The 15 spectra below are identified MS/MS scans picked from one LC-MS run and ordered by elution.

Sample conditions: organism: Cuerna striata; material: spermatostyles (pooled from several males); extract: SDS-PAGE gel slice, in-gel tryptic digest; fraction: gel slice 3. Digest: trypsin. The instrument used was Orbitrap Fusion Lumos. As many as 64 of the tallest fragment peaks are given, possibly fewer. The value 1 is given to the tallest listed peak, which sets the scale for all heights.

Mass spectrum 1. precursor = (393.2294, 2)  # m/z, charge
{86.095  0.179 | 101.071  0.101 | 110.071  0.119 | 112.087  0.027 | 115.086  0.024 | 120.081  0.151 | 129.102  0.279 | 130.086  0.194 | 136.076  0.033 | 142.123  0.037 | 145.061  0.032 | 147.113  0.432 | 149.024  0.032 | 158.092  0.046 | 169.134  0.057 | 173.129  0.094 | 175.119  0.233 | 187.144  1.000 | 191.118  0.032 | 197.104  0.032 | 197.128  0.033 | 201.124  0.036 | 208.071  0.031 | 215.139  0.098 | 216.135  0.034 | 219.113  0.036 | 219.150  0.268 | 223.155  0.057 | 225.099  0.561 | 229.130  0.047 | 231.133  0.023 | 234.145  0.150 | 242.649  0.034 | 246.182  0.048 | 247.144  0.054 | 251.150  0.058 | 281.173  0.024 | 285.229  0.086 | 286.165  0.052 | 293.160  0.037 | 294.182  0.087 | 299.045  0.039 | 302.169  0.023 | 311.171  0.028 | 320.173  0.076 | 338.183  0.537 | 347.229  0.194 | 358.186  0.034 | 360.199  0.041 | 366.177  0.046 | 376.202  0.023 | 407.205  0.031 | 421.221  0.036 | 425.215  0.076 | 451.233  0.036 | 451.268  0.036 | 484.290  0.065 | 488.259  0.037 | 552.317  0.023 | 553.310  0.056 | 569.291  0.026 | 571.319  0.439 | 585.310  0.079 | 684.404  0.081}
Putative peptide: TLSHISK (confidence 99%)
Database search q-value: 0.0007 | Measured neutral mass: 784.444 Da
Identified fragments:
187.144 → a2
225.099 → int. SH
338.183 → int. LSH
571.319 → y5
147.113 → y1
129.102 → y1-H2O
130.086 → y1-NH3
347.229 → y3
86.095 → imm. L/I
234.145 → y2
110.071 → imm. H
215.139 → b2
173.129 → int. LS-CO
684.404 → y6
320.173 → b6^2
425.215 → int. SHIS
484.290 → y4
251.150 → int. HI
223.155 → int. HI-CO
553.310 → y5-H2O
286.165 → y5^2
451.268 → int. LSHI
201.124 → int. LS
421.221 → b4-H2O
242.649 → y4^2
216.135 → y2-H2O
197.128 → b2-H2O
197.104 → int. SH-CO
311.171 → b6-H2O^2
302.169 → b3
552.317 → b5

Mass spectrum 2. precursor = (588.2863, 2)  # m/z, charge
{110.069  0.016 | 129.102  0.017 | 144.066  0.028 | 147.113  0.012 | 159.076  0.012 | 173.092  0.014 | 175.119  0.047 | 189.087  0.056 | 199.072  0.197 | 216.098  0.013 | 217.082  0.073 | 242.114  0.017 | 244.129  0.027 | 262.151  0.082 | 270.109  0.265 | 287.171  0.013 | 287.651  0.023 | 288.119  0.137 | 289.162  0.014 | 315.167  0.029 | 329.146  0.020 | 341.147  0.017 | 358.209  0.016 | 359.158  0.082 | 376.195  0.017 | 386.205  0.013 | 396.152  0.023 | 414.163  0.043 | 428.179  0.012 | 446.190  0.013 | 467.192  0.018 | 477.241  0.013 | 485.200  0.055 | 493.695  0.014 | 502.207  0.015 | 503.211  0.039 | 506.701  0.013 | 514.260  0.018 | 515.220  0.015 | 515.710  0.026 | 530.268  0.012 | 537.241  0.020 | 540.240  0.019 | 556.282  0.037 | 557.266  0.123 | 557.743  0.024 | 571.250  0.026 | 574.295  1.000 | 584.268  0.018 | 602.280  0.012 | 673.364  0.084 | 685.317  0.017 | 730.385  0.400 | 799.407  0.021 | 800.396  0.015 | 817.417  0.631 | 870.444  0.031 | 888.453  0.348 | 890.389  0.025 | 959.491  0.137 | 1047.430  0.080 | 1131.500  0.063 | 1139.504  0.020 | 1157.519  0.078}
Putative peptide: DTAASGVPTSNR (confidence 99%)
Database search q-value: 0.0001 | Measured neutral mass: 1174.558 Da
Identified fragments:
574.295 → y5
817.417 → y8
730.385 → y7
888.453 → y9
270.109 → b3-H2O
199.072 → b2-H2O
288.119 → b3
959.491 → y10
557.266 → y5-NH3
673.364 → y6
359.158 → b4
217.082 → b2
189.087 → a2
485.200 → b6-H2O
175.119 → y1
503.211 → b6
556.282 → y5-H2O
870.444 → y9-H2O
315.167 → int. ASGV
244.129 → int. TAA
799.407 → y8-H2O
584.268 → b7-H2O
376.195 → y3
341.147 → b4-H2O
800.396 → y8-NH3
289.162 → y2
173.092 → int. TA
446.190 → b5
216.098 → int. ASG
477.241 → y4
428.179 → b5-H2O
602.280 → b7
159.076 → int. AS

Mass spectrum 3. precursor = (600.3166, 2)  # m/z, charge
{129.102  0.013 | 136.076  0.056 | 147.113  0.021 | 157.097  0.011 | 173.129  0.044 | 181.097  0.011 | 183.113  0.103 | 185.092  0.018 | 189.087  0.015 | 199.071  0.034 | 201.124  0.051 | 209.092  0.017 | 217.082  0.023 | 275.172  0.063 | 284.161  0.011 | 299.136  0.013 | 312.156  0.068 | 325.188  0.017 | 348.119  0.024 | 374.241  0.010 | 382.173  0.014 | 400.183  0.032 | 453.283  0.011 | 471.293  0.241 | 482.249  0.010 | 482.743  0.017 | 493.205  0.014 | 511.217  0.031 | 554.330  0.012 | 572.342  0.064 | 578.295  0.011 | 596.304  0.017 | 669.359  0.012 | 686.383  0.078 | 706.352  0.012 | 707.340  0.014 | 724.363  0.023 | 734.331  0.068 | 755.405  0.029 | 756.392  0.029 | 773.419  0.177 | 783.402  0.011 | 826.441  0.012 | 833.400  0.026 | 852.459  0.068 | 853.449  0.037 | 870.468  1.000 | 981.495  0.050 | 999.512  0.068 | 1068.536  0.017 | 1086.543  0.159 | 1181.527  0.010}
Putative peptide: ISEPSNTPVGAK (confidence 99%)
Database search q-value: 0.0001 | Measured neutral mass: 1198.619 Da
Identified fragments:
870.468 → y9
471.293 → y5
773.419 → y8
1086.543 → y11
183.113 → b2-H2O
686.383 → y7
312.156 → b3-H2O
852.459 → y9-H2O
999.512 → y10
572.342 → y6
275.172 → y3
201.124 → b2
981.495 → y10-H2O
173.129 → a2
853.449 → y9-NH3
199.071 → int. SE-H2O
400.183 → int. PSNT
755.405 → y8-H2O
756.392 → y8-NH3
217.082 → int. SE
147.113 → y1
185.092 → int. PS
325.188 → int. PVGA
596.304 → int. PSNTPV
1068.536 → y11-H2O
189.087 → int. SE-CO
299.136 → int. PSN
129.102 → y1-H2O
669.359 → y7-NH3
554.330 → y6-H2O
157.097 → int. VG
374.241 → y4

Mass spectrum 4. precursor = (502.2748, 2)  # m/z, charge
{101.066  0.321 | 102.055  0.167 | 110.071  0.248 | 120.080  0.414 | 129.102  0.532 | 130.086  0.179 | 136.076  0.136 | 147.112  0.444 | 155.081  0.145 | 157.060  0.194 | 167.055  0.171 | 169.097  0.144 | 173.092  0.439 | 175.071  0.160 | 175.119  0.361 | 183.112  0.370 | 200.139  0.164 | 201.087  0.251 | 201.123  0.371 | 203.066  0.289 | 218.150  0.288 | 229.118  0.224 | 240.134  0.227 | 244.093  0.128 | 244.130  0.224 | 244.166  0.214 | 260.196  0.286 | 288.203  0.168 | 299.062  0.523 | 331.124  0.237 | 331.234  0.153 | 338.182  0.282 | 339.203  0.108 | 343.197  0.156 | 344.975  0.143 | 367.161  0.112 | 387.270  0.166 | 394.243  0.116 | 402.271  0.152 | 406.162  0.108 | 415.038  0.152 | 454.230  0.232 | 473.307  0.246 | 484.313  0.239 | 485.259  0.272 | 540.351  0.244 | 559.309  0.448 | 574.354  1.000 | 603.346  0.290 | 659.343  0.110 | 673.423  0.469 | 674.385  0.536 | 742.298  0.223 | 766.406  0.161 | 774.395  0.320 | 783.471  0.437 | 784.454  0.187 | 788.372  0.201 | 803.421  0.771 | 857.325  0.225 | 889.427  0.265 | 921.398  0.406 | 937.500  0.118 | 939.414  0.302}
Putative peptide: SDQVTAAIAK (confidence 99%)
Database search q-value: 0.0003 | Measured neutral mass: 1002.535 Da
Identified fragments:
574.354 → y6
129.102 → y1-H2O
673.423 → y7
147.112 → y1
783.471 → y8-H2O
201.123 → y2-NH3
203.066 → b2
218.150 → y2
473.307 → y5
331.124 → b3
244.130 → int. TAA
784.454 → y8-NH3
130.086 → y1-NH3
200.139 → y2-H2O
175.071 → a2
343.197 → int. VTAA
331.234 → y3
402.271 → y4
Apparently also in the isolation window: AEEASEVLR/2 at m/z 502.26, with y1 175.119, b2 201.087, y2 288.203, y3 387.270, y5 603.346, y6 674.385, y7 803.421

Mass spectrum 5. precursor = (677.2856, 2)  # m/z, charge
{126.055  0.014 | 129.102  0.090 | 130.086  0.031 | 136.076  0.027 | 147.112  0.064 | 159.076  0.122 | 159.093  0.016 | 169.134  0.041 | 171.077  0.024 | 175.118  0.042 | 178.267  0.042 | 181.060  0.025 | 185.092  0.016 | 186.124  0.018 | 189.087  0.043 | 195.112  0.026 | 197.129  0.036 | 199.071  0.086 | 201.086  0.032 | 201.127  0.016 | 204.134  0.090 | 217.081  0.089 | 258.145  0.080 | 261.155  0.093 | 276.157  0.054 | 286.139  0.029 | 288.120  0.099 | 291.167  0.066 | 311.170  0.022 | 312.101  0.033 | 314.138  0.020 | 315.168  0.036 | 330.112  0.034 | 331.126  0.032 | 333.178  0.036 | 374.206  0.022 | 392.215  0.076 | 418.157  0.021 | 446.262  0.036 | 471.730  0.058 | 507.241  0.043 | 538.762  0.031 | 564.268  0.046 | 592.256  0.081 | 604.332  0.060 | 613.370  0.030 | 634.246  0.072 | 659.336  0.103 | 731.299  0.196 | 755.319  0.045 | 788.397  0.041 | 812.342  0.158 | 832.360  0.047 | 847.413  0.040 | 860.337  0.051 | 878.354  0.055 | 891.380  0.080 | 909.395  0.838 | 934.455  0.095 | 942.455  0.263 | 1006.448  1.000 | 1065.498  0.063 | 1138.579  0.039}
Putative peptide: ESMPPGYSNDEK (confidence 99%)
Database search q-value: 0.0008 | Measured neutral mass: 1352.557 Da
Identified fragments:
1006.448 → y9
909.395 → y8
812.342 → y7
129.102 → y1-H2O
217.081 → b2
199.071 → b2-H2O
592.256 → y5
258.145 → y2-H2O
891.380 → y8-H2O
634.246 → int. PGYSND
147.112 → y1
276.157 → y2
755.319 → y6
189.087 → a2
330.112 → b3-H2O
130.086 → y1-NH3
136.076 → imm. Y
195.112 → int. PP

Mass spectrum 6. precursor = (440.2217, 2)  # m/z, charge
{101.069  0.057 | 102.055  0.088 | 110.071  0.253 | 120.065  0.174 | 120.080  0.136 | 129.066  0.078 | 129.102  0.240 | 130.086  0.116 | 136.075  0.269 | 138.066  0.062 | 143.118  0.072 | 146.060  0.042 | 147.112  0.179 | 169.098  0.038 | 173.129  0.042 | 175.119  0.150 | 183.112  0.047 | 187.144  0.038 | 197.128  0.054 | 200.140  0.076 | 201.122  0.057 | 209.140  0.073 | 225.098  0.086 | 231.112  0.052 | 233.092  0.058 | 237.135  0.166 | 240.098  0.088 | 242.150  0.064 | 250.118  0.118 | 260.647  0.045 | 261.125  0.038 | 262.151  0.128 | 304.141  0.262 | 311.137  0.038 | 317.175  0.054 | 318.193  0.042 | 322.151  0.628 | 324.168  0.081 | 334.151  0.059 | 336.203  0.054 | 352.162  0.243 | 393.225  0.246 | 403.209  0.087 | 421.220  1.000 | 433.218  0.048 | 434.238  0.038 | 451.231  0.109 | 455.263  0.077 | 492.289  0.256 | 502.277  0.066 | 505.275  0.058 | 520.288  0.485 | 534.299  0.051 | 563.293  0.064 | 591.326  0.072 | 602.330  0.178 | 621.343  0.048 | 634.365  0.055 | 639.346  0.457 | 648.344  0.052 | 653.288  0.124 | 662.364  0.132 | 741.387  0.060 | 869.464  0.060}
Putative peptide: NYPAWTK (confidence 90%)
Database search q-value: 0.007 | Measured neutral mass: 878.429 Da
Identified fragments:
136.075 → imm. Y
129.102 → y1-H2O
147.112 → y1
602.330 → y5
250.118 → a2
130.086 → y1-NH3
505.275 → y4
434.238 → y3

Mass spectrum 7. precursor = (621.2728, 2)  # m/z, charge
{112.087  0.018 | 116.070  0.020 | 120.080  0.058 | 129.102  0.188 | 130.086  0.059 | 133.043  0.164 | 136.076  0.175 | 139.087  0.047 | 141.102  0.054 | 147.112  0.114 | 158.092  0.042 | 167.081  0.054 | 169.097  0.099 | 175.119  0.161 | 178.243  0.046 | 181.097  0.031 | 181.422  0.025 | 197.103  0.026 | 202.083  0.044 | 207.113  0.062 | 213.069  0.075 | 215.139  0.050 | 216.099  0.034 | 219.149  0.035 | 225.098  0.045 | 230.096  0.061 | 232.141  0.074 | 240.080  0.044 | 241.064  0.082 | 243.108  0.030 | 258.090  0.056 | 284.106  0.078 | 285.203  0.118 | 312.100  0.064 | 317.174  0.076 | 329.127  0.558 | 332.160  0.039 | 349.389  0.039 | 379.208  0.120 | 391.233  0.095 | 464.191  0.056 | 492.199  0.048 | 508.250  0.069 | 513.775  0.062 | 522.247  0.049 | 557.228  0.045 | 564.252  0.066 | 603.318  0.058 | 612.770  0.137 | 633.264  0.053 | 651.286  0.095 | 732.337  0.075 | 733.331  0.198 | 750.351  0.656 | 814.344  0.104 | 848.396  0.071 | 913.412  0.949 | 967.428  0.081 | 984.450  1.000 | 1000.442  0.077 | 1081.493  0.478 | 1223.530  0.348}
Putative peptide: C[Carbamidomethyl]PAYQNEFGR (confidence 99%)
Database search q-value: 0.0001 | Measured neutral mass: 1240.531 Da
Identified fragments:
984.450 → y8
913.412 → y7
750.351 → y6
329.127 → b3
733.331 → y6-NH3
136.076 → imm. Y
133.043 → a1
175.119 → y1
379.208 → y3
169.097 → int. PA
967.428 → y8-NH3
732.337 → y6-H2O
232.141 → y2
508.250 → y4
230.096 → a2
120.080 → imm. F
258.090 → b2
141.102 → int. PA-CO
240.080 → b2-H2O
158.092 → y1-NH3
332.160 → int. PAY
243.108 → int. QN
112.087 → imm. R-NH3

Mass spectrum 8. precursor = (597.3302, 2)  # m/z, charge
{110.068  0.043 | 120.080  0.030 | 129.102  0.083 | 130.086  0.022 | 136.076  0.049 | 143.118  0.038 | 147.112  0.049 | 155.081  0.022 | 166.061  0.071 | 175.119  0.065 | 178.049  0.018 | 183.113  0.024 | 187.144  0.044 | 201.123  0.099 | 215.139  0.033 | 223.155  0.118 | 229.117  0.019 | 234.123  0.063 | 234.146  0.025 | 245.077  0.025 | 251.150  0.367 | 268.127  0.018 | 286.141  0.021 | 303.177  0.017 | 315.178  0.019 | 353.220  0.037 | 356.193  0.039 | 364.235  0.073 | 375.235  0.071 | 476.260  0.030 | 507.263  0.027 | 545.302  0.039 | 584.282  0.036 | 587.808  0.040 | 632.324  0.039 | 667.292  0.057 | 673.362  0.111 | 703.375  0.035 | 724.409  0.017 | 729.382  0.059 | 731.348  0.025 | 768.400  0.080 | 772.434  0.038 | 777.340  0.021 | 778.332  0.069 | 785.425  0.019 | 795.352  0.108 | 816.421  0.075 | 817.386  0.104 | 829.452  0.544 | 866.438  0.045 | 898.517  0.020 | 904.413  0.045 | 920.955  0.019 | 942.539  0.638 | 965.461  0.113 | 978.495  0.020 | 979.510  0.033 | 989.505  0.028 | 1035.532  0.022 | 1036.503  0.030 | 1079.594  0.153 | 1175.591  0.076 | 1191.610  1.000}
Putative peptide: TLIYTQNNVK (confidence 90%)
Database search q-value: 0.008 | Measured neutral mass: 1192.646 Da
Identified fragments:
129.102 → y1-H2O
816.421 → b7-H2O
136.076 → imm. Y
147.112 → y1
866.438 → y7
187.144 → a2
703.375 → y6
215.139 → b2
979.510 → y8
130.086 → y1-NH3
Apparently also in the isolation window: LHIGVQATPTR/2 at m/z 596.84, with y1 175.119, b2 251.150, b3 364.235, y5 545.302, y6 673.362, y7 772.434, y8 829.452, y9 942.539, y10 1079.594

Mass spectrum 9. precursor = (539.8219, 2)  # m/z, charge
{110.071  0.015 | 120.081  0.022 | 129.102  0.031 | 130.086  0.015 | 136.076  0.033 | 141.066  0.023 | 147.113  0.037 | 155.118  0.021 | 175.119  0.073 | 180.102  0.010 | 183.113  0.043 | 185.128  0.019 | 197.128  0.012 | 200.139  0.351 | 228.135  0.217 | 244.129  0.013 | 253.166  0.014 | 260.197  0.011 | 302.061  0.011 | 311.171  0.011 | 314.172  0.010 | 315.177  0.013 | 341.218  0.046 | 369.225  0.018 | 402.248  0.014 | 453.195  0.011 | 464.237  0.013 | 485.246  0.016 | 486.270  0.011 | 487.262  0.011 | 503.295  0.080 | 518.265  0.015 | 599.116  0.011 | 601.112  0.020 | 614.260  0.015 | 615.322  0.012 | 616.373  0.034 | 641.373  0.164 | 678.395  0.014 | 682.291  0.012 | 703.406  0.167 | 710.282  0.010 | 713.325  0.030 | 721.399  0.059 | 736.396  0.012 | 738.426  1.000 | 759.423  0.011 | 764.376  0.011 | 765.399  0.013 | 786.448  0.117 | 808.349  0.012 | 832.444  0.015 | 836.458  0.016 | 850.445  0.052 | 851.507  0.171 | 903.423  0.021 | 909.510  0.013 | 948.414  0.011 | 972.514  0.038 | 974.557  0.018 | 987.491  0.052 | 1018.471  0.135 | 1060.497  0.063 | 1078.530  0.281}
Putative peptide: NIIPPQQLR (confidence 98%)
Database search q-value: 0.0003 | Measured neutral mass: 1077.629 Da
Identified fragments:
738.426 → y6
200.139 → a2
228.135 → b2
851.507 → y7
641.373 → y5
175.119 → y1
721.399 → y6-NH3
341.218 → b3
Apparently also in the isolation window: NLM[Oxidation]SITLNR/2 at m/z 539.29, with y3 402.248, y4 503.295, y6 703.406, y7 850.445

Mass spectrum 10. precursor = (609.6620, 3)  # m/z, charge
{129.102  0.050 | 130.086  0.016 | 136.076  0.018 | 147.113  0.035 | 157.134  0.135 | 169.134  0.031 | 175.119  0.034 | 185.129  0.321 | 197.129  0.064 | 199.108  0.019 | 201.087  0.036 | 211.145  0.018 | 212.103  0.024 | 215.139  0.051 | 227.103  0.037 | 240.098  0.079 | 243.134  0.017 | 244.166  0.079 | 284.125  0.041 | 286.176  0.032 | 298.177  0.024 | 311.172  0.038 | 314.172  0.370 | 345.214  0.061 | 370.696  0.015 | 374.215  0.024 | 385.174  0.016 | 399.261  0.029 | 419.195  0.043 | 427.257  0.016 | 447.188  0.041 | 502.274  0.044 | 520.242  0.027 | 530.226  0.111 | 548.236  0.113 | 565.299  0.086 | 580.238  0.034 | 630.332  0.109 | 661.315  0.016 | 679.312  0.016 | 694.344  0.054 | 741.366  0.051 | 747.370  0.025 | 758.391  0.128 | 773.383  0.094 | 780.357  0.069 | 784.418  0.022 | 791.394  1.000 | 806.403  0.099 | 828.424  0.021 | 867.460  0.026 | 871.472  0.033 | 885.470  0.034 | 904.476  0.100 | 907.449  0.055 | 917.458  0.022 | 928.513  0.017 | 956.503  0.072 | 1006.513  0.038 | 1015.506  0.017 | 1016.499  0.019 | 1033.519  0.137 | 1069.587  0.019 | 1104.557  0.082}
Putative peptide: KLGEQLDTALQQQQAR (confidence 90%)
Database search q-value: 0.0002 | Measured neutral mass: 1825.964 Da
Identified fragments:
758.391 → y6
630.332 → y5
956.503 → b9
741.366 → y6-NH3
502.274 → y4
175.119 → y1
885.470 → b8
871.472 → y7
867.460 → b8-H2O
374.215 → y3
784.418 → b7
1069.587 → b10
928.513 → a9
Apparently also in the isolation window: LAEIPEGYTPK/2 at m/z 609.32, with y1 147.113, b2 185.129, y2 244.166, b3 314.172, y3 345.214, b4 427.257, y5 565.299, y6 694.344, y7 791.394, y8 904.476, y9 1033.519, y10 1104.557

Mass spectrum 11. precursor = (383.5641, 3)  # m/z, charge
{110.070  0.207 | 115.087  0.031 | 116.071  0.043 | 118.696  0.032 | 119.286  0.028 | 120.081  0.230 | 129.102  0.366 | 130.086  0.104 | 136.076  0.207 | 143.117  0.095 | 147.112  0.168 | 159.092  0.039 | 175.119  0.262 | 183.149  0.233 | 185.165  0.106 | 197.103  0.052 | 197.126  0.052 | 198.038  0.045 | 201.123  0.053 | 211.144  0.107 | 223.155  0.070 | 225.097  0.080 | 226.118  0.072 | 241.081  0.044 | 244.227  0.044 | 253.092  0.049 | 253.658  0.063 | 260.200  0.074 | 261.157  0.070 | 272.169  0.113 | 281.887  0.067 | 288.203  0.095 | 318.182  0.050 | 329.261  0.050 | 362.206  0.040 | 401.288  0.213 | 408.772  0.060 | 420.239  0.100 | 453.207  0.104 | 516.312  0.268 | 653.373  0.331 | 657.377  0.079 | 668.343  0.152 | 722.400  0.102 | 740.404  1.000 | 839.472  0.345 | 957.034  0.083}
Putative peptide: VPLVSHDLIR (confidence 99%)
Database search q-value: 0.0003 | Measured neutral mass: 1147.670 Da
Identified fragments:
740.404 → y6
839.472 → y7
653.373 → y5
516.312 → y4
175.119 → y1
183.149 → int. PL-CO
401.288 → y3
110.070 → imm. H
211.144 → int. PL
453.207 → int. SHDL
722.400 → y6-H2O
420.239 → y7^2
288.203 → y2
225.097 → int. SH
197.103 → int. SH-CO
197.126 → b2
318.182 → y5-H2O^2
253.092 → int. HD

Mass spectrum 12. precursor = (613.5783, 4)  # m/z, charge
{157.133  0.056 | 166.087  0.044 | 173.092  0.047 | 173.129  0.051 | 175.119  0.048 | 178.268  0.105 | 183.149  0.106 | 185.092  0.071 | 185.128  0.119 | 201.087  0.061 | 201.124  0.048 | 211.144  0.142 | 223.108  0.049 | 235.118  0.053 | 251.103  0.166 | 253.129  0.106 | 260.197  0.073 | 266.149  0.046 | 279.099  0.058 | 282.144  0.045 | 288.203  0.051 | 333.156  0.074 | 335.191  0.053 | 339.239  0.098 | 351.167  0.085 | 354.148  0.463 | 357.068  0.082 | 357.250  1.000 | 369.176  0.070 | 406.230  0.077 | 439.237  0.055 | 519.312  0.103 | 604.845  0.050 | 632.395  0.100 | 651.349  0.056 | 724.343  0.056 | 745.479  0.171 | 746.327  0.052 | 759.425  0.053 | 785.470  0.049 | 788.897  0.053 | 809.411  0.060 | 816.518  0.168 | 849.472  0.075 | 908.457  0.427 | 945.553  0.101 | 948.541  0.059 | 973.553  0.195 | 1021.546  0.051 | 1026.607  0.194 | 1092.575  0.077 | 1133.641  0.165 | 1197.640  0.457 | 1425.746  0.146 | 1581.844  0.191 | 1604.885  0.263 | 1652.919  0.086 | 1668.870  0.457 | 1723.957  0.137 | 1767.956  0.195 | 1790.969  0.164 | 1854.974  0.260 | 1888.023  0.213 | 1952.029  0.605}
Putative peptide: EAVSIPSVSGVIDHRPDVVTM[Oxidation]VK (confidence 90%)
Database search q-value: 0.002 | Measured neutral mass: 2450.284 Da
Identified fragments:
1952.029 → y18
1197.640 → y10
1668.870 → y15
1604.885 → y15-CH4SO
1854.974 → y17
1888.023 → y18-CH4SO
1767.956 → y16
1581.844 → y14
1133.641 → y10-CH4SO
1790.969 → y17-CH4SO
1425.746 → y12
369.176 → b4-H2O
201.087 → b2
651.349 → y18^3
173.092 → a2
282.144 → b3-H2O
Apparently also in the isolation window: IAAVTHSNNIALIIASTK/3 at m/z 613.02, with b2 185.128, y3 335.191, y4 406.230, y5 519.312, y6 632.395, y7 745.479, y8 816.518, b9 908.457, b10 1021.546, b11 1092.575

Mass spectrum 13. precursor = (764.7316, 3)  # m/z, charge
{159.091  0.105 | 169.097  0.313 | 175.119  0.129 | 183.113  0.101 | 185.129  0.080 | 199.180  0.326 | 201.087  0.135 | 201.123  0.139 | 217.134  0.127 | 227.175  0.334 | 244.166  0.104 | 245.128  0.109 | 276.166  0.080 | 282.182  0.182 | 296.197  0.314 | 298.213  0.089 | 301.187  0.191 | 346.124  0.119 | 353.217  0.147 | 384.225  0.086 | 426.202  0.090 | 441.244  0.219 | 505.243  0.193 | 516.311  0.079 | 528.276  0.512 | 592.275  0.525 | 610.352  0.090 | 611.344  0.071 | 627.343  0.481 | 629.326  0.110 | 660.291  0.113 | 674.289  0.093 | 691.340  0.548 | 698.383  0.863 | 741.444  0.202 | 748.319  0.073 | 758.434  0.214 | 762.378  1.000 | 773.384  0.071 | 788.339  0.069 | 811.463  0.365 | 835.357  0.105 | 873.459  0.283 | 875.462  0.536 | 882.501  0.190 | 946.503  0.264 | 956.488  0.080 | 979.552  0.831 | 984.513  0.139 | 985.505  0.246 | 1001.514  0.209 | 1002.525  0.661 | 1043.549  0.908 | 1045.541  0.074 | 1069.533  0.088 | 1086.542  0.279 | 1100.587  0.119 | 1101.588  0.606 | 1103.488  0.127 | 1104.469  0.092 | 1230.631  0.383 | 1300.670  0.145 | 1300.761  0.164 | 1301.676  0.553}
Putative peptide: VTLLSNLSEEYPAIAVSGM[Oxidation]GPK (confidence 99%)
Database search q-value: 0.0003 | Measured neutral mass: 2291.173 Da
Identified fragments:
762.378 → y8
1043.549 → y11
698.383 → y8-CH4SO
979.552 → y11-CH4SO
691.340 → y7
875.462 → y9
592.275 → y6
528.276 → y6-CH4SO
627.343 → y7-CH4SO
811.463 → b8-NH3
296.197 → b3-H2O
946.503 → y10
441.244 → y5-CH4SO
741.444 → b7
505.243 → y5
301.187 → y3
882.501 → y10-CH4SO
282.182 → int. PAI
353.217 → int. PAIA
201.123 → b2
346.124 → int. SEE
244.166 → y2
183.113 → b2-H2O
610.352 → b6-H2O
1069.533 → b10-NH3
384.225 → y4-CH4SO
611.344 → b6-NH3
Apparently also in the isolation window: LLAEVQDELEVLR/2 at m/z 763.93, with y1 175.119, b2 227.175, b3 298.213, y4 516.311, y6 758.434, y9 1100.587, y11 1300.670

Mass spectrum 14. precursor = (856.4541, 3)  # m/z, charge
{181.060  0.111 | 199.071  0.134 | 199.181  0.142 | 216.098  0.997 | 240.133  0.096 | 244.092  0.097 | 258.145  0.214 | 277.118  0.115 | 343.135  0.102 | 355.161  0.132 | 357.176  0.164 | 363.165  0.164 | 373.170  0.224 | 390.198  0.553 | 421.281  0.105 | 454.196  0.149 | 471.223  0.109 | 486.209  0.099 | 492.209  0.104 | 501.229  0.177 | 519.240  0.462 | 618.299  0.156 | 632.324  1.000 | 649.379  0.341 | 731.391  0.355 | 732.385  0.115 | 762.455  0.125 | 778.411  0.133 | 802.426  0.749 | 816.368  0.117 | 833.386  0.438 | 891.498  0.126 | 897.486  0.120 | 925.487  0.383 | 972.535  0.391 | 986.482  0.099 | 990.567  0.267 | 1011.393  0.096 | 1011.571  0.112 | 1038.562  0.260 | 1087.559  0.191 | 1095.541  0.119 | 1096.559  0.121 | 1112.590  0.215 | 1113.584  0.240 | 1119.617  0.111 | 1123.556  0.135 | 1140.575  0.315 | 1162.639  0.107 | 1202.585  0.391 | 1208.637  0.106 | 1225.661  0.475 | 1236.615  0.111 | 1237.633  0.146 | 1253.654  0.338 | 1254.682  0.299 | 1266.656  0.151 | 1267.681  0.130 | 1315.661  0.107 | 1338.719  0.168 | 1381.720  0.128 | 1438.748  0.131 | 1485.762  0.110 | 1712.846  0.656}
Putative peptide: TNFEANRPPILIDNGLAVLENEK (confidence 98%)
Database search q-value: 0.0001 | Measured neutral mass: 2566.340 Da
Identified fragments:
632.324 → y5
216.098 → b2
802.426 → y7
390.198 → y3
1225.661 → a11
519.240 → y4
833.386 → b7
972.535 → y9
731.391 → y6
1253.654 → b11
1140.575 → b10
1038.562 → y19^2
373.170 → y3-NH3
258.145 → y2-H2O
501.229 → y4-H2O
363.165 → b3
357.176 → int. LEN
1123.556 → b10-NH3
199.071 → b2-NH3
816.368 → b7-NH3
732.385 → b13-H2O^2
277.118 → int. FE
421.281 → int. PPIL
492.209 → b4
244.092 → int. EN

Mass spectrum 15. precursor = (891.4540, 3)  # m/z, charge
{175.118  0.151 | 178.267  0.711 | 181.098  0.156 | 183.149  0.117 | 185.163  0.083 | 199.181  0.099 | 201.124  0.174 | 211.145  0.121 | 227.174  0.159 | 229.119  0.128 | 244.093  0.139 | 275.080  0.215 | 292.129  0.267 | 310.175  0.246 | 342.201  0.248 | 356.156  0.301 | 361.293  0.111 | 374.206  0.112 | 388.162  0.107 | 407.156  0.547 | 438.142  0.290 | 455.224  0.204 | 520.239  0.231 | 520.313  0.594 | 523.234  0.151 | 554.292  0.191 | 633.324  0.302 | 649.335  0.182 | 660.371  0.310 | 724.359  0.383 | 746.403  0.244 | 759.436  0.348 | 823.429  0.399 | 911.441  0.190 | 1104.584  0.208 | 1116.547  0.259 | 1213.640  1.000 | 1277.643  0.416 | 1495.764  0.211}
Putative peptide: YQDIILIC[Carbamidomethyl]NYVPSGNVVGM[Oxidation]PLYK (confidence 90%)
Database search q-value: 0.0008 | Measured neutral mass: 2671.340 Da
Identified fragments:
520.313 → y4
407.156 → b3
1277.643 → y12
823.429 → y7
724.359 → y6
759.436 → y7-CH4SO
660.371 → y6-CH4SO
633.324 → b5
356.156 → int. PSGN
438.142 → int. C[Carbamidomethyl]NY
292.129 → b2
1116.547 → b9-NH3
342.201 → int. DII
310.175 → y2
746.403 → b6
520.239 → b4
455.224 → int. PSGNV
554.292 → int. PSGNVV
374.206 → int. PLY
388.162 → int. IC[Carbamidomethyl]N